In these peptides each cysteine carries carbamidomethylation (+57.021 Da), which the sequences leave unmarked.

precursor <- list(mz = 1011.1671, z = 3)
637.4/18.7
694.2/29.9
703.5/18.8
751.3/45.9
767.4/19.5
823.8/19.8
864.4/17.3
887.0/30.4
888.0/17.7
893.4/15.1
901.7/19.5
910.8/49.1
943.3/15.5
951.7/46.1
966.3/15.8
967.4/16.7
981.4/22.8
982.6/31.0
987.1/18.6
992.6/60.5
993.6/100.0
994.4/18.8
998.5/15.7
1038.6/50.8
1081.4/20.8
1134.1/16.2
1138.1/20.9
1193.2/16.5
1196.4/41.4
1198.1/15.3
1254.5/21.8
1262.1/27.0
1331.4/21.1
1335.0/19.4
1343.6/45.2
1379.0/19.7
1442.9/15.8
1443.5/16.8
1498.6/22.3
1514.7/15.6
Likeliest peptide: QLQMQQLQMQQLQQQQQQQQYAQK
Assignment confidence: 90%
Elemental formula: C126H207N41O42S2; Calculated monoisotopic mass: 3030.4764 Da; Mass error: +1.0 ppm; Explained intensity: 34%; Bond coverage: 14 of 23; Source protein: Casein kinase I homolog 1 (YCK1, P23291); Protein's organism: Saccharomyces cerevisiae; Stretches of unproven order: Q1-Q3, M4-Q6, Q23-K24
Ions assigned:
ion	m/z
y15(2+)	951.7
b21(2+)	1343.6
b20(2+)	1262.1
b12	1498.6
y21(2+)	1331.4
y18(2+)	1138.1
y17(2+)	1081.4
y13(2+)	823.8
b22(2+)	1379.0
y12(2+)	767.4
y11(2+)	703.5
y5	637.4
b18(2+)	1134.1
b8	998.5
b19(2+)	1198.1
y7	893.4

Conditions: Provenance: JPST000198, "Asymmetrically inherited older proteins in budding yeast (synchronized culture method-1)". Origin (species): Saccharomyces cerevisiae. The sample: material: daughter cells; treatment: alpha-factor synchronization; time: one cell cycle after G1 release; fraction: fraction 21. Proteins were proteolysed with trypsin. Spectra from LTQ Orbitrap. Fragment masses are of low resolution, good to about 0.5 m/z.